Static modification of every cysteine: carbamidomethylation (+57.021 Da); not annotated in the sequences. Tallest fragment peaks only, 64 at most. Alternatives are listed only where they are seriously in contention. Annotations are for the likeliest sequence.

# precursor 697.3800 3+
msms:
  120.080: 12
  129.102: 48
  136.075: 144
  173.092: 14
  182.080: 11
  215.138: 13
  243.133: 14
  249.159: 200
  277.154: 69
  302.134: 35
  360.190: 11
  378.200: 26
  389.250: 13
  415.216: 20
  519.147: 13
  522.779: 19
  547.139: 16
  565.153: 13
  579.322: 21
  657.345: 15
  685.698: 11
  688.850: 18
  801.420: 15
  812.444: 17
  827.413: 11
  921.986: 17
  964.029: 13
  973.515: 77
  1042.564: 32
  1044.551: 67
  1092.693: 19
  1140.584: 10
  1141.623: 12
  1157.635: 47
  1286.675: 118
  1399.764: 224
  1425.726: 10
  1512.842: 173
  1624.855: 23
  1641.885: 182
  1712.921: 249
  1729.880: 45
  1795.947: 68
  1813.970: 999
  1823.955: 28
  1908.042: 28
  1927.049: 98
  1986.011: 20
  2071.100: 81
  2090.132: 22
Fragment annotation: 389.250 -> y3+ +NKK, 973.515 -> y9+, 1044.551 -> y10+ +A, 522.779 -> y10++, 1157.635 -> y11+ +L, 579.322 -> y11++, 1286.675 -> y12+ +E, 1399.764 -> y13+ +L, 1512.842 -> y14+ +I, 1641.885 -> y15+ +E, 1712.921 -> y16+ +A, 1813.970 -> y17+ +T, 1927.049 -> y18+ +L, 964.029 -> y18++, 277.154 -> b2+ +YL, 378.200 -> b3+ +T, 129.102 -> y1-H2O+, 1624.855 -> y15-NH3+, 812.444 -> y15-H2O++, 1795.947 -> y17-H2O+, 360.190 -> b3-H2O+, 249.159 -> a2+, 173.092 -> int TA, 215.138 -> int LT, 243.133 -> int EI, 302.134 -> int TAE, 415.216 -> int LTAE, 136.075 -> immonium Y
What it could be:
  YLTAEILELAGNAARDNKK | confident, 99%
Modifications: none
Monoisotopic mass: 2089.1168 Da
Matched intensity: 87%
Cleavages seen: 11 of 18
Stretches of unproven order: G11-D16, N17-K19

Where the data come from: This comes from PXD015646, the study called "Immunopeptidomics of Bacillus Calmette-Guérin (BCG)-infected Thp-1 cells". The sample: organism: Homo sapiens infected with Mycobacterium bovis BCG; strain: THP-1; material: macrophage-like cells (PMA-differentiated); treatment: infection with BCG-GFP; extract: HLA class I-bound peptides (W6/32 immunoprecipitation); fraction: pooled even HPLC fractions. The spectra come from peptides that were not subjected to protease digestion. Recorded on Orbitrap Fusion Lumos.